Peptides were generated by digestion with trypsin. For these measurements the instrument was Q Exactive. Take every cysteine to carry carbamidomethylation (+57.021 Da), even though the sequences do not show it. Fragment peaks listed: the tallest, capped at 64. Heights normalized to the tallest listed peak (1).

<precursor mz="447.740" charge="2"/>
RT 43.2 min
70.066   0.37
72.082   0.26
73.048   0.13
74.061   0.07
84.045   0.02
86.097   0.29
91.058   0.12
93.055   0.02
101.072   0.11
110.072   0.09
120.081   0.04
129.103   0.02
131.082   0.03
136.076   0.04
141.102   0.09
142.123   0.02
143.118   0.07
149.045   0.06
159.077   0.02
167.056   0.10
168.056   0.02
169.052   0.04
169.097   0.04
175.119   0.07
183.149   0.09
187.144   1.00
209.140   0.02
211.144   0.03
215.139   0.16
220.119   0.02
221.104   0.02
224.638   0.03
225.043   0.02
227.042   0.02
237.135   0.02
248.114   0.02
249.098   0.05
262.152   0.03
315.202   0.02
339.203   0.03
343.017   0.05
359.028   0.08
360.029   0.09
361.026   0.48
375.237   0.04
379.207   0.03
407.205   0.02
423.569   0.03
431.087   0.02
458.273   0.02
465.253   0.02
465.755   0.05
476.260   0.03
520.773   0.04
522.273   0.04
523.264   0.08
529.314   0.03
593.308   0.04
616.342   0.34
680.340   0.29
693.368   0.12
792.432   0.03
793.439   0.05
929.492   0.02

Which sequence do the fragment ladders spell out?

From precursor m/z 447.740 and charge 2+, the neutral mass comes to 893.465 Da.

y series, C-terminal end first, starting from the mass of water plus a proton (19.018):
y1 175.119: +156.101 = R
y2 262.152: +87.033 = S
y3 375.237: +113.085 = L/I
y4 522.273: +147.036 = M(+15.99)
y5 593.308: +71.035 = A
y6 680.340: +87.032 = S
From the final y ion to the whole peptide (MH+): 214.13 = a gap (could be L/I + T, in either order)

The steps fix [214.13 Da]SAM[Oxidation]LSR, where a mass stands for residues that they leave open. Mass does not tell L from I, so L stands for either.

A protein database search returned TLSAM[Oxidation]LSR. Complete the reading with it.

214.13 Da is TL, whose residues add up to 214.132.
The peptide's calculated mass is 893.464 Da.

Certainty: high
What each peak is: 187.14 -> a2, 616.34 -> y6-CH4SO, 86.10 -> imm(L/I), 680.34 -> y6, 215.14 -> b2, 74.06 -> a1, 175.12 -> y1, 593.31 -> y5, 522.27 -> y4, 375.24 -> y3, 529.31 -> y5-CH4SO, 262.15 -> y2, 458.27 -> y4-CH4SO